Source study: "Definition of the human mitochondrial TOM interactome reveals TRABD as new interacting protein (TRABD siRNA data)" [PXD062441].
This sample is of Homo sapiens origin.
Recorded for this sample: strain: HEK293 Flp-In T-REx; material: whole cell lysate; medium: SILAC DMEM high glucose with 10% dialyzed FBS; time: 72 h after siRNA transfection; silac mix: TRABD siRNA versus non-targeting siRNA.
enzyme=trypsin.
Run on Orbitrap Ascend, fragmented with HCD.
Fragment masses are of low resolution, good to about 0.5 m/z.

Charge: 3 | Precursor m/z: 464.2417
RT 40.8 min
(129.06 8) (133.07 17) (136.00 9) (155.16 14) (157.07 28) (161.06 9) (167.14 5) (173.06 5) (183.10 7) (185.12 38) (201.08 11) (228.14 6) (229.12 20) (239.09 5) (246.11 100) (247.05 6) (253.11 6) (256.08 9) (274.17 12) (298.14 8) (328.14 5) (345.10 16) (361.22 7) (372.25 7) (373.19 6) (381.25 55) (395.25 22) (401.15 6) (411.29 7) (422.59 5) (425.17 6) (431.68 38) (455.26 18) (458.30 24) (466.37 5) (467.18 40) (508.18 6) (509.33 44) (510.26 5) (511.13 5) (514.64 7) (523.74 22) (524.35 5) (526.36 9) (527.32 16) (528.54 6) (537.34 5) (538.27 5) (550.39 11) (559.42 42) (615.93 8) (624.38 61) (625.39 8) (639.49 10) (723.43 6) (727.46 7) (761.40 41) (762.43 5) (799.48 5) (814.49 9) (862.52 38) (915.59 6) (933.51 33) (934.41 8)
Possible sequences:
- C[Carbamidomethyl]LALATHDNPLR[Label:13C(6)15N(4)]: 0.99
Molecular formula: C52[13C]6H97N15[15N]4O18S | Theoretical neutral mass: 1389.7062 Da | Precursor error: -2.1 ppm | Matched intensity: 70% | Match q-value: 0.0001 | Protein match: Sarcoplasmic/endoplasmic reticulum calcium ATPase 2 (ATP2A2, P16615) | Location: 560-571
Assignments: 185.12: y_1; 298.14: y_2; 395.25: y_3; 509.33: y_4; 624.38: y_5; 761.40: y_6; 381.25: y_6++; 862.52: y_7; 431.68: y_7++; 933.51: y_8; 467.18: y_8++; 523.74: y_9++; 559.42: y_10++; 615.93: y_11++; 274.17: b_2; 345.10: b_3; 458.30: b_4; 167.14: y_1-H2O; 372.25: y_6-H2O++; 550.39: y_10-H2O++; 256.08: b_2-H2O; 133.07: a_1; 246.11: a_2; 510.26: y_4 isotope; 625.39: y_5 isotope; 762.43: y_6 isotope; 934.41: y_8 isotope